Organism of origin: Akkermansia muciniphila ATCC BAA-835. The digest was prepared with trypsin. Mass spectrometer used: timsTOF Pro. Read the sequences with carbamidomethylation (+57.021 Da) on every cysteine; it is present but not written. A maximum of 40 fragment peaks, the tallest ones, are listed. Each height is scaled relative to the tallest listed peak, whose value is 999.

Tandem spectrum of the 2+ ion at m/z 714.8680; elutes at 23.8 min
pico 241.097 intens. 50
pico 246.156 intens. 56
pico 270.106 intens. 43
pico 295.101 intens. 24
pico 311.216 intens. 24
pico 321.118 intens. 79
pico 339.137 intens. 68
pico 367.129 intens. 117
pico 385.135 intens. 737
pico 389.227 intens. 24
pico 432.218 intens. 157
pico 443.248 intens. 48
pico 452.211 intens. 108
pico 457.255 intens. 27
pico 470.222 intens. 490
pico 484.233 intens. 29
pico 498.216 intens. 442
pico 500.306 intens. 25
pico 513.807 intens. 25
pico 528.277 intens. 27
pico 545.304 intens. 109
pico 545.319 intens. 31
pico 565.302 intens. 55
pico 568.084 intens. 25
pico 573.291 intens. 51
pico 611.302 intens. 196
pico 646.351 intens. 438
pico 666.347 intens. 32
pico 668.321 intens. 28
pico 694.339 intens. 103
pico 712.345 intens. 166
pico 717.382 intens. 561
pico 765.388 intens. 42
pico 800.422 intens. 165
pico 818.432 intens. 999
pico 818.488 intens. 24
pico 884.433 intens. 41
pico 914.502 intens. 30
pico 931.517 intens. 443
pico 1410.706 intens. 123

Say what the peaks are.
y2 = 246.16; b3 = 270.11; b4-H2O = 367.13; b4 = 385.14; y4 = 432.22; int TDLL = 443.25; y9-H2O^2 = 457.26; a5 = 470.22; b5 = 498.22; y10-H2O^2 = 513.81; y5-NH3 = 528.28; y5 = 545.30; b6 = 611.30; y6 = 646.35; b7-H2O = 694.34; b7 = 712.35; y7 = 717.38; b8-H2O = 765.39; y8-H2O = 800.42; y8 = 818.43; b9 = 884.43; y9-NH3 = 914.50; y9 = 931.52

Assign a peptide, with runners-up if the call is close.
- [Gln->pyro-Glu]-QGTDLLTATLDAAR [0.99]